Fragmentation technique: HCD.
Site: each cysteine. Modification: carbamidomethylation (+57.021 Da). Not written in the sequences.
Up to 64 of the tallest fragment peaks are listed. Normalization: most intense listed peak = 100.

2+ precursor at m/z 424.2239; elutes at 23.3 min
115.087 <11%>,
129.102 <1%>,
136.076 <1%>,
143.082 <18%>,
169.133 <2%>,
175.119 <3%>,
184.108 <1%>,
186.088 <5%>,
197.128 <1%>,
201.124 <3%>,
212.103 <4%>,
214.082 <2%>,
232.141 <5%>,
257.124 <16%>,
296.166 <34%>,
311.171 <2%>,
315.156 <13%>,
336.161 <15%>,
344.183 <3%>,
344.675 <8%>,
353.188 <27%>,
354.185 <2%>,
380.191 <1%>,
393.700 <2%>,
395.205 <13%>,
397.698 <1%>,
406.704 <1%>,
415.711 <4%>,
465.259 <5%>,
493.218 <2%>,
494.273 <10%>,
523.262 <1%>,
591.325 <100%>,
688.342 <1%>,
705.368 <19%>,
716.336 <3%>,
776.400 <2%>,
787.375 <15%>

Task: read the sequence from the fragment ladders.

Precursor: m/z 424.2239; charge: 2+; neutral mass: 846.433 Da.

y ions, from the C-terminus, starting at water plus a proton (19.018):
y1 175.119: +156.101 = R
y2 232.141: +57.022 = G
y3 395.205: +163.064 = Y
y4 494.273: +99.068 = V
y5 591.325: +97.052 = P
y6 705.368: +114.043 = N
y7 776.400: +71.032 = A
Beyond the last y ion, up to the whole peptide (MH+): 71.04 = A

b series, read from the N-terminus, starting from a proton (1.007):
b2 143.082: +142.075 = tentatively A + A
b3 257.124: +114.042 = N

The peptide matched here is AANPVYGR; its mass is calculated as 846.435 Da.

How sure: 99%
Fragment annotation: 175.119 -> y1, 232.141 -> y2, 395.205 -> y3, 494.273 -> y4, 591.325 -> y5, 296.166 -> y5^2, 705.368 -> y6, 353.188 -> y6^2, 776.400 -> y7, 143.082 -> b2, 257.124 -> b3, 688.342 -> y6-17, 344.675 -> y6-17^2, 380.191 -> y7-17^2, 115.087 -> a2, 415.711 -> precursor-17^2, 169.133 -> int. PV-28, 184.108 -> int. NP-28, 186.088 -> int. AN, 197.128 -> int. PV, 212.103 -> int. NP, 311.171 -> int. NPV, 136.076 -> immonium Y